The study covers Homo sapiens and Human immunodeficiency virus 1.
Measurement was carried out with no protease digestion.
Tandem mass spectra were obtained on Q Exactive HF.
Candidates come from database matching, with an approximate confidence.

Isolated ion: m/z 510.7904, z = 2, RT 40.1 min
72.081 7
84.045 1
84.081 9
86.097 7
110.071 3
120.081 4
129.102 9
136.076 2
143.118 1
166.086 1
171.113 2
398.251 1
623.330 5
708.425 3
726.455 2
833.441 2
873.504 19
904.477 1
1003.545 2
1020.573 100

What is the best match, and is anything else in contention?
VAARPGRFF, probability 99%

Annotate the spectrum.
[(1020.573, "precursor"), (72.081, "imm(V)"), (623.330, "y5"), (120.081, "imm(F)"), (708.425, "b7"), (171.113, "b2"), (833.441, "y7-NH3"), (143.118, "a2"), (904.477, "y8-NH3"), (398.251, "b4"), (166.086, "y1")]

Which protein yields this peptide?
Structure-specific endonuclease subunit SLX1 (SLX1A, Q9BQ83, Homo sapiens), residues 6 to 14.

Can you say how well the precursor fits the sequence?
The computed m/z is 510.7905; the error is therefore -0.2 ppm.

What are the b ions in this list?
b2, b4 and b7.